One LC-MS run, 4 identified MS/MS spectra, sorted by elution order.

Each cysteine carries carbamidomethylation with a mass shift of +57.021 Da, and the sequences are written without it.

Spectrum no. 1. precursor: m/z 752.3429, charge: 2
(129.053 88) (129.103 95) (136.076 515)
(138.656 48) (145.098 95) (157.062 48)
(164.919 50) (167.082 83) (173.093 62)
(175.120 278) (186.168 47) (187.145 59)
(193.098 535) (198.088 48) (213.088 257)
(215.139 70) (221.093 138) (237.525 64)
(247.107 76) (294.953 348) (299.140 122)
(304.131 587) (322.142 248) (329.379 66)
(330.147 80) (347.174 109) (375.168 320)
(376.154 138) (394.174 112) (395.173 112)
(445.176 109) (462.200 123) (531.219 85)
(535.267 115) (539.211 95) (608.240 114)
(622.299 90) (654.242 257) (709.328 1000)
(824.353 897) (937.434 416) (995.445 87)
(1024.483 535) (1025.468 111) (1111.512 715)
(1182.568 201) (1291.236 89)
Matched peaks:
* 709.328 = y6
* 824.353 = y7
* 1111.512 = y10
* 304.131 = b3-H2O
* 193.098 = a2
* 1024.483 = y9
* 136.076 = imm. Y
* 937.434 = y8
* 375.168 = b4-H2O
* 175.120 = y1
* 322.142 = b3
* 1182.568 = y11
* 221.093 = b2
* 462.200 = b5-H2O
* 535.267 = y4
* 145.098 = int TA-CO
* 622.299 = y5
* 173.093 = int TA
Assignment: GYTASSLDSSSSWR - firm
Chemical formula: C63H94N18O25 | Calculated monoisotopic mass: 1502.6638 Da | Share of listed intensity explained: 69% | Neutral mass: 1502.671 Da

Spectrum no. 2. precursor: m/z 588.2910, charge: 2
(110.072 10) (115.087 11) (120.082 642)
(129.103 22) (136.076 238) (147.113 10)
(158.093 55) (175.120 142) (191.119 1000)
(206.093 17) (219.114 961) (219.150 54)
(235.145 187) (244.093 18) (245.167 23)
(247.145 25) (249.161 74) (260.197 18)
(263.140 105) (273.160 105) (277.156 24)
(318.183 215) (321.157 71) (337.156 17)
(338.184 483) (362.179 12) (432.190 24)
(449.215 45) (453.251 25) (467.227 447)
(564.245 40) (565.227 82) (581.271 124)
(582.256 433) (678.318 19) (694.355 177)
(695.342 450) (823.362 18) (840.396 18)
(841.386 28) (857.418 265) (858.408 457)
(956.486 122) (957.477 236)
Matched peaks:
* 191.119 = a2
* 219.114 = b2
* 120.082 = imm. F
* 338.184 = y2
* 858.408 = y6
* 695.342 = y5
* 467.227 = y3
* 582.256 = y4
* 136.076 = imm. Y
* 957.477 = y7
* 318.183 = b3
* 235.145 = int VY-CO
* 175.120 = y1
* 263.140 = int VY
* 565.227 = y4-NH3
* 249.161 = int YI-CO
* 321.157 = y2-NH3
* 158.093 = y1-NH3
* 219.150 = int FV-CO
* 449.215 = y3-H2O
* 564.245 = y4-H2O
* 247.145 = int FV
* 277.156 = int YI
* 678.318 = y5-NH3
* 840.396 = y6-H2O
Assignment: AFVYIN[Deamidated]EYR - firm
Chemical formula: C56H78N12O16 | Calculated monoisotopic mass: 1174.5659 Da | Share of listed intensity explained: 86% | Neutral mass: 1174.567 Da

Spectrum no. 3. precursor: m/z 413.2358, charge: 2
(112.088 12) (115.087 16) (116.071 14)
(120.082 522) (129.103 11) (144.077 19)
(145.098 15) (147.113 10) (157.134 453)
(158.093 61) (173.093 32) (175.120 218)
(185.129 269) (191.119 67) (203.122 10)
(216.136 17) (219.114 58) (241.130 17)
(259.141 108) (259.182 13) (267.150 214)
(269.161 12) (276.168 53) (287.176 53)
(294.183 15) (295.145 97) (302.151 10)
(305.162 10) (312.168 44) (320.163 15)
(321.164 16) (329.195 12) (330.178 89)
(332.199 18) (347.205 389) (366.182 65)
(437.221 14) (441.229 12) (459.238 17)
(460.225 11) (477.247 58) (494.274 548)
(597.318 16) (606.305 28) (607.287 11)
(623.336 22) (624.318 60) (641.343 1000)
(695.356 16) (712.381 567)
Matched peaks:
* 641.343 = y5
* 712.381 = y6
* 494.274 = y4
* 120.082 = imm. F
* 157.134 = a2
* 347.205 = y3
* 185.129 = b2
* 175.120 = y1
* 267.150 = int FF-CO
* 259.141 = y2-NH3
* 295.145 = int FF
* 330.178 = y3-NH3
* 191.119 = int AF-CO
* 366.182 = int AFF
* 158.093 = y1-NH3
* 624.318 = y5-NH3
* 477.247 = y4-NH3
* 219.114 = int AF
* 276.168 = y2
* 312.168 = y5-H2O++
* 173.093 = int AT
* 623.336 = y5-H2O
* 332.199 = b3
* 695.356 = y6-NH3
* 145.098 = int AT-CO
* 320.163 = int FAT
* 437.221 = int AFFA
* 112.088 = imm. R-NH3
* 329.195 = y3-H2O
* 302.151 = int FAT-H2O
Assignment: IAFFATR - firm
Chemical formula: C40H60N10O9 | Calculated monoisotopic mass: 824.4545 Da | Share of listed intensity explained: 94% | Neutral mass: 824.457 Da

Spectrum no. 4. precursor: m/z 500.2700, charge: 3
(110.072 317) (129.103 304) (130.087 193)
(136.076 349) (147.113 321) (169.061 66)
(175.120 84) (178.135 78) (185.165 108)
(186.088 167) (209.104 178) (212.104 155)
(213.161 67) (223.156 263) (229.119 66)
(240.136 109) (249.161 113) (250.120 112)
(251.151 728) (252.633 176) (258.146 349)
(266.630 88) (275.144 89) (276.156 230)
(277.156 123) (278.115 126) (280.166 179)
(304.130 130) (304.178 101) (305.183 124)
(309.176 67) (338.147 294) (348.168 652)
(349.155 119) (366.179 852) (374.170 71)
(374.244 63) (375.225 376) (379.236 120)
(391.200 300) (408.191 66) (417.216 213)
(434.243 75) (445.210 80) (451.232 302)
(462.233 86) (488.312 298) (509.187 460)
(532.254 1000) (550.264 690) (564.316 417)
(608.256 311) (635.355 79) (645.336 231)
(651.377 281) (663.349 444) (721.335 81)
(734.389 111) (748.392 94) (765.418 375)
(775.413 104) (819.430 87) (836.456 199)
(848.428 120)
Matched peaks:
* 532.254 = b5-H2O
* 366.179 = b3
* 251.151 = b2
* 550.264 = b5
* 348.168 = b3-H2O
* 663.349 = b6
* 375.225 = y3
* 765.418 = y6
* 258.146 = y2-H2O
* 136.076 = imm. Y
* 147.113 = y1
* 110.072 = imm. H
* 129.103 = y1-H2O
* 391.200 = int NYL
* 488.312 = y4
* 651.377 = y5
* 223.156 = a2
* 645.336 = b6-H2O
* 276.156 = y2
* 836.456 = y7
* 130.087 = y1-NH3
* 186.088 = int AN
* 278.115 = int NY
* 277.156 = int YL
* 848.428 = b8
* 349.155 = int ANY
* 249.161 = int YL-CO
* 250.120 = int NY-CO
* 734.389 = b7
* 185.165 = int LV-CO
* 748.392 = y6-NH3
* 266.630 = b5-H2O++
* 819.430 = y7-NH3
* 462.233 = int LANY
* 635.355 = a6
* 213.161 = int LV
* 229.119 = int LD
Assignment: HLDPSLANYLVQ[Deamidated]K - firm
Chemical formula: C68H107N17O21 | Calculated monoisotopic mass: 1497.7827 Da | Share of listed intensity explained: 71% | Neutral mass: 1497.788 Da

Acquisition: The sample was obtained from Homo sapiens. Enzyme used for proteolysis: trypsin. Fragmentation used: HCD.